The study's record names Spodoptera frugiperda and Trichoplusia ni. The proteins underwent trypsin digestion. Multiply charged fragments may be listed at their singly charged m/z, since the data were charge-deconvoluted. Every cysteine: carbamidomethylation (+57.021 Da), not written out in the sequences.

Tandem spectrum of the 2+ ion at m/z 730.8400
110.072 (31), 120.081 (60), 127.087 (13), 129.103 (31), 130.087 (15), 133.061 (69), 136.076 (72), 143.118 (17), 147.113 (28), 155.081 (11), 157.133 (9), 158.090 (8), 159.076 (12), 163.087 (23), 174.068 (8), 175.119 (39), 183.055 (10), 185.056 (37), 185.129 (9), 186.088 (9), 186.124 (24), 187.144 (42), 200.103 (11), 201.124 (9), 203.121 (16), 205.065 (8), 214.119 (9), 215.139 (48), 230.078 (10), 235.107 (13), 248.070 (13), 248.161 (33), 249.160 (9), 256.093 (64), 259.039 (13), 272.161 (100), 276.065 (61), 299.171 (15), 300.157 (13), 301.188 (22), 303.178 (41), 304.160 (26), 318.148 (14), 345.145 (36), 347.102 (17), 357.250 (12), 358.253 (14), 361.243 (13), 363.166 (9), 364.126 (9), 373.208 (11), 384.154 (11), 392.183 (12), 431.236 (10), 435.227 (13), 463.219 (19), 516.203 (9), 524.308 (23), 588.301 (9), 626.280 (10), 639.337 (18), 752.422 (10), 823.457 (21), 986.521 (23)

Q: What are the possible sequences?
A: DCAQYAIDYITK
How sure: 0.99
Competing matches: -

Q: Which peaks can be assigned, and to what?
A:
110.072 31 ?
120.081 60 ?
127.087 13 ?
129.103 31 y1-H2O
130.087 15 y1-NH3
133.061 69 ?
136.076 72 imm Y
143.118 17 ?
147.113 28 y1
155.081 11 ?
157.133 9 ?
158.090 8 ?
159.076 12 ?
163.087 23 ?
174.068 8 ?
175.119 39 ?
183.055 10 ?
185.056 37 ?
185.129 9 ?
186.088 9 ?
186.124 24 ?
187.144 42 ?
200.103 11 ?
201.124 9 ?
203.121 16 ?
205.065 8 ?
214.119 9 ?
215.139 48 ?
230.078 10 ?
235.107 13 ?
248.070 13 a2
248.161 33 y2
249.160 9 ?
256.093 64 ?
259.039 13 ?
272.161 100 ?
276.065 61 b2
299.171 15 ?
300.157 13 internal AID
301.188 22 ?
303.178 41 ?
304.160 26 ?
318.148 14 ?
345.145 36 ?
347.102 17 b3
357.250 12 ?
358.253 14 ?
361.243 13 y3
363.166 9 internal AQY
364.126 9 ?
373.208 11 ?
384.154 11 ?
392.183 12 internal IDY
431.236 10 ?
435.227 13 ?
463.219 19 internal YAID
516.203 9 ?
524.308 23 y4
588.301 9 ?
626.280 10 ?
639.337 18 y5
752.422 10 y6
823.457 21 y7
986.521 23 y8

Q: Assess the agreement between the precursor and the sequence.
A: Calculated m/z 730.8399 implies an error of +0.1 ppm.

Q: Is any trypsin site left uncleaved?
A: Missed sites: 0.